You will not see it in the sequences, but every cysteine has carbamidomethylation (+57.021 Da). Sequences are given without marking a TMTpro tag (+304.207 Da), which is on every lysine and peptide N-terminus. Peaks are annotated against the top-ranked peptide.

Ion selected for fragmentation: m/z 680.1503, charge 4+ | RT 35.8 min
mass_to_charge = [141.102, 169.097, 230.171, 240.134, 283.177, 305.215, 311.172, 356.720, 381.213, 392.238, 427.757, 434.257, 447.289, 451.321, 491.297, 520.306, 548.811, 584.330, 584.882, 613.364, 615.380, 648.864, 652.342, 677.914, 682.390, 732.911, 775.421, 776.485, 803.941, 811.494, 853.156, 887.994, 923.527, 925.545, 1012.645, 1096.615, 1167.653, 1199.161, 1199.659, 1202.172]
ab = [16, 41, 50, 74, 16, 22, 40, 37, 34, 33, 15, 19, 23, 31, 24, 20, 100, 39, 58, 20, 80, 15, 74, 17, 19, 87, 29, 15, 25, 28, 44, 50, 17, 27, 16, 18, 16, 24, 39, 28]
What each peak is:
* 305.215 = intact tag
* 434.257 = b1
* 451.321 = y1
* 491.297 = b3^2
* 548.811 = b4^2
* 584.330 = b5^2
* 584.882 = y5^2
* 677.914 = y7^2
* 682.390 = b7^2
* 775.421 = b9^2
* 811.494 = y10^2
* 1096.615 = b4
* 1167.653 = b5
Call: EKDDAPVADGVEKK (prob. 0.99)
PTMs: only the fixed ones
Formula: C95[13C]28H205N21[15N]8O37
Theoretical neutral mass: 2716.5753 Da
Precursor error: -1.2 ppm
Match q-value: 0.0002
Organism: Mus musculus

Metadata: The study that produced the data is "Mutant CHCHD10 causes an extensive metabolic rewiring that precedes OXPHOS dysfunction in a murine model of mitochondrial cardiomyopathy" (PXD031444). The sample comes from Mus musculus. The sample: material: heart. The proteins had been digested by trypsin. MS/MS on Orbitrap Fusion Lumos, fragmentation by HCD.